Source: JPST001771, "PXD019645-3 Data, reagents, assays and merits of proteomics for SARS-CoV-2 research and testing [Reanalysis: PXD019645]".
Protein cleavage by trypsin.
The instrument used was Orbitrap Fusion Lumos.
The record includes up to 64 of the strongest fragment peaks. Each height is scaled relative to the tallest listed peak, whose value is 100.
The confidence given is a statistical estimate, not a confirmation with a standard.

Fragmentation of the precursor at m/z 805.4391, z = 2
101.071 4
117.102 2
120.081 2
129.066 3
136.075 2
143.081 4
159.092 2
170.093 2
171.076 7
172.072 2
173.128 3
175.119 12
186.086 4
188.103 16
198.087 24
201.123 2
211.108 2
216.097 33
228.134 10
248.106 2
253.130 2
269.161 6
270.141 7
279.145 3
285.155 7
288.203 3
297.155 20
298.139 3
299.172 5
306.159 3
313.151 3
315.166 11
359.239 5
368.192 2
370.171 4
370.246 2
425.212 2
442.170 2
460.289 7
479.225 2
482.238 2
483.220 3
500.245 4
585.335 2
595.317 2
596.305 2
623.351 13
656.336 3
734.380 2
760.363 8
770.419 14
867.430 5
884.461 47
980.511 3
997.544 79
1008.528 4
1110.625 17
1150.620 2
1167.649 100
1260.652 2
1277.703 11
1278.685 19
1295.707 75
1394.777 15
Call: NTVQGIINFYTALR
Estimated probability: 99%
Mods: none
Chemical formula: C73H116N20O21
Explained intensity: 88%
Cleavages seen: 12 of 13
Measured neutral mass: 1608.864 Da
Residues whose order the peaks leave open: N1-T2
Annotated peaks: 175.119 -> y1; 288.203 -> y2; 359.239 -> y3; 460.289 -> y4; 623.351 -> y5; 770.419 -> y6; 884.461 -> y7; 997.544 -> y8; 1110.625 -> y9; 1167.649 -> y10; 1295.707 -> y11; 1394.777 -> y12; 216.097 -> b2; 315.166 -> b3; 500.245 -> b5; 867.430 -> y7-NH3; 980.511 -> y8-NH3; 1150.620 -> y10-NH3; 1277.703 -> y11-H2O; 1278.685 -> y11-NH3; 198.087 -> b2-H2O; 297.155 -> b3-H2O; 298.139 -> b3-NH3; 425.212 -> b4-H2O; 482.238 -> b5-H2O; 483.220 -> b5-NH3; 595.317 -> b6-H2O; 596.305 -> b6-NH3; 188.103 -> a2; 173.128 -> TV-CO internal; 186.086 -> QG internal; 201.123 -> TV internal; 228.134 -> VQ internal; 285.155 -> VQG internal; 299.172 -> QGI internal; 101.071 -> Imm-Q; 120.081 -> Imm-F; 136.075 -> Imm-Y